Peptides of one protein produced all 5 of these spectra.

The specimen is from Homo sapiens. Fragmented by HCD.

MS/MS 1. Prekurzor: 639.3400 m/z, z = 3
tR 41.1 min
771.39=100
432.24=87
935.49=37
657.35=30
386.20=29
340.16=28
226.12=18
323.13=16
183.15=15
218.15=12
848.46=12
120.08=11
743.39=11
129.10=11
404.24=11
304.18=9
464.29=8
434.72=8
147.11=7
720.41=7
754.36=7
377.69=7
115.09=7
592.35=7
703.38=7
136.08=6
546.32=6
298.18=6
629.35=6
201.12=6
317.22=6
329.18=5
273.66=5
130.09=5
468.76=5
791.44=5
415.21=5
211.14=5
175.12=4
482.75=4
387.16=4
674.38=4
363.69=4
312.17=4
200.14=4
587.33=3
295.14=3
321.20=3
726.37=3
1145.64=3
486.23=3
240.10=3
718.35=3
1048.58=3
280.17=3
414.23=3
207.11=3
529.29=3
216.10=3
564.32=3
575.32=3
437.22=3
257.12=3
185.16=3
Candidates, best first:
#1 RFQPQNPLSGAQQFVAK - secure
Assignments:
ion	m/z
b6	771.39
b3	432.24
y9	935.49
b5	657.35
b6 2+	386.20
int(PQN)	340.16
int(QP)	226.12
int(PL-CO)	183.15
y2	218.15
y8	848.46
imm F	120.08
a6	743.39
y1-H2O	129.10
a3	404.24
b2	304.18
y4	464.29
b7 2+	434.72
y1	147.11
y6	720.41
b6-NH3	754.36
b6-NH3 2+	377.69
y5	592.35
y6-NH3	703.38
int(PLS)	298.18
a5	629.35
y2-NH3	201.12
y3	317.22
b5 2+	329.18
y1-NH3	130.09
y7	791.44
b3-NH3	415.21
int(PL)	211.14
b8-NH3 2+	482.75
y2-H2O	200.14
y11	1145.64
y10	1048.58
int(PLS-H2O)	280.17
b3-H2O	414.23
b4	529.29
int(SGA)	216.10
y11-H2O 2+	564.32
y5-NH3	575.32
int(PQNP)	437.22
int(QQ)	257.12

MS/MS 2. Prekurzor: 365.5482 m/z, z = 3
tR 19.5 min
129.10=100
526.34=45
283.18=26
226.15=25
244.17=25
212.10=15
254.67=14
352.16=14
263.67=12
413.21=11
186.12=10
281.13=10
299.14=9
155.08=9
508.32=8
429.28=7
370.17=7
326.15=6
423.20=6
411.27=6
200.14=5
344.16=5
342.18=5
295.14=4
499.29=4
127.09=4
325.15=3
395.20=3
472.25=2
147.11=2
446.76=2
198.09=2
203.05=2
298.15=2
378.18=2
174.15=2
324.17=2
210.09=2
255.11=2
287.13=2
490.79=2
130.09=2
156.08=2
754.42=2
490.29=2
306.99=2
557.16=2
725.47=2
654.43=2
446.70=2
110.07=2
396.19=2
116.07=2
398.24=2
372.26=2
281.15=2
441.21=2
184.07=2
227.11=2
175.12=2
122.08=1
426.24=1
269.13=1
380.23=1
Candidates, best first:
#1 PGGSAAKPGKPK - secure
Assignments:
ion	m/z
y1-H2O	129.10
y5	526.34
int(KPG)	283.18
y2-H2O	226.15
y2	244.17
b3	212.10
b5-H2O	352.16
y5 2+	263.67
a6	413.21
b4-H2O	281.13
b4	299.14
b2	155.08
y4	429.28
b5	370.17
b6-H2O	423.20
y4-H2O	411.27
a5	342.18
y11 2+	499.29
a2	127.09
y1	147.11
int(GSAA)	287.13
y11-NH3 2+	490.79
y1-NH3	130.09
y11-H2O 2+	490.29
y7	725.47
y6	654.43
y3	372.26
b6	441.21
b10 2+	426.24
int(PGKP)	380.23

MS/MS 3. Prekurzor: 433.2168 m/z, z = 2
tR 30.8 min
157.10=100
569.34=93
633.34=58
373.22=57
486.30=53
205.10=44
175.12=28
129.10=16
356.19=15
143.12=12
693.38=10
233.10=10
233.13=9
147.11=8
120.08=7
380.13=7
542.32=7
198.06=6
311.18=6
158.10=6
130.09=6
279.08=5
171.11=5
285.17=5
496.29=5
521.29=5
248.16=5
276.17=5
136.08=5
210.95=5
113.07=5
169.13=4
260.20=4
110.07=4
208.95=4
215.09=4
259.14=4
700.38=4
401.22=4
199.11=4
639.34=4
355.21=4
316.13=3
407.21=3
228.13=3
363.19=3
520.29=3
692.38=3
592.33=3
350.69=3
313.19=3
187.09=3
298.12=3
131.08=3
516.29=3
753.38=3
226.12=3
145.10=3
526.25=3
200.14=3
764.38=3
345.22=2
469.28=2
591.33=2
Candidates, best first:
#1 TMM[+15.9949]LPTR - secure
Assignments:
ion	m/z
y5-CH4SO	569.34
y5	633.34
y3	373.22
y4	486.30
a2	205.10
y1	175.12
y3-NH3	356.19
b2	233.10
b3	380.13
int(MM[+15.9949])	279.08
y2	276.17
b2-H2O	215.09
y2-NH3	259.14
y6-CH4SO	700.38
parent-CH4SO 2+	401.22
int(PT)	199.11
y3-H2O	355.21
b3-CH4SO	316.13
y6	764.38
y4-NH3	469.28
Probably mixed in: AVTAIMTR [z=2] - b2 171.11, y3 407.21, y4 520.29, y5 591.33, y6 692.38

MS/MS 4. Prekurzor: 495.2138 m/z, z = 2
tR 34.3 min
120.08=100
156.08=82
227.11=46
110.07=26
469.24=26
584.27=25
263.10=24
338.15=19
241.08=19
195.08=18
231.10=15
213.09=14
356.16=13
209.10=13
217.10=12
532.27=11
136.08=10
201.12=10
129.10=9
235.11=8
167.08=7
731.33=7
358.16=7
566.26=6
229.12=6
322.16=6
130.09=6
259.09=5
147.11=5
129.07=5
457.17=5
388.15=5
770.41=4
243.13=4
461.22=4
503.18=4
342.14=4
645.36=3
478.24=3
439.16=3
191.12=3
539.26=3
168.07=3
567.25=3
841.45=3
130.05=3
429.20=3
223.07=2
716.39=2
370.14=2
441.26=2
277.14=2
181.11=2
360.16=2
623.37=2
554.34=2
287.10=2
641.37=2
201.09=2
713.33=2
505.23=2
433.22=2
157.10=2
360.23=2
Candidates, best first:
#1 EEFDLEAH - secure
Assignments:
ion	m/z
imm F	120.08
y1	156.08
y2	227.11
imm H	110.07
y4	469.24
y5	584.27
int(FD)	263.10
y3-H2O	338.15
b2-H2O	241.08
a2	231.10
y3	356.16
y2-H2O	209.10
int(DL-CO)	201.12
int(FD-CO)	235.11
y6	731.33
int(DLE)	358.16
y5-H2O	566.26
int(DL)	229.12
b2	259.09
b3-H2O	388.15
int(LE)	243.13
b4-H2O	503.18
int(DLEA)	429.20
int(EA)	201.09
y6-H2O	713.33
int(EFDL)	505.23

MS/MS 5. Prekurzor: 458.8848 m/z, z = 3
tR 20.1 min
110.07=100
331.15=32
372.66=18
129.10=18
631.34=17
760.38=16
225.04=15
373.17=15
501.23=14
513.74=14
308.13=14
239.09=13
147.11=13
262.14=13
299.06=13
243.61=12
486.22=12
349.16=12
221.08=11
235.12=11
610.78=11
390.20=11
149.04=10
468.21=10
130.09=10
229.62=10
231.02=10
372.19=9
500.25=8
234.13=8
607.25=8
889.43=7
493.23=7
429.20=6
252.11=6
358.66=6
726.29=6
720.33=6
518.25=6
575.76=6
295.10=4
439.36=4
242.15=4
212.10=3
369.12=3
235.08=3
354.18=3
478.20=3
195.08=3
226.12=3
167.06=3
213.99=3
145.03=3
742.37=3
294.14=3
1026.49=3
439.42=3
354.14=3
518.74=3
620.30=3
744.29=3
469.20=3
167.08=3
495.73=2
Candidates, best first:
#1 HPNHEELQQDK - secure
Assignments:
ion	m/z
imm H	110.07
b3-H2O	331.15
b6 2+	372.66
y1-H2O	129.10
y5	631.34
y6	760.38
y3-NH3	373.17
y4-NH3	501.23
y8 2+	513.74
b5 2+	308.13
y1	147.11
y2	262.14
b4 2+	243.61
b4	486.22
b3	349.16
b2	235.12
y10-NH3 2+	610.78
y3	390.20
b4-H2O	468.21
y1-NH3	130.09
y3-H2O	372.19
y4-H2O	500.25
int(PNHEE)	607.25
y7	889.43
b8 2+	493.23
b7 2+	429.20
int(NH)	252.11
b6-H2O	726.29
int(PNHEEL)	720.33
y4	518.25
int(LQ)	242.15
int(PN)	212.10
int(PNHE)	478.20
y6-H2O	742.37
y8	1026.49
b6	744.29
b4-NH3	469.20

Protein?
Transcriptional adapter 1 (TADA1, Q96BN2).

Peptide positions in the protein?
EEFDLEAH (41-48), PGGSAAKPGKPK (86-97), RFQPQNPLSGAQQFVAK (112-128), TMMLPTR (142-148), HPNHEELQQDK (310-320).

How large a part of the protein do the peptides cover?
Sequence coverage: 55/335 residues, 16%.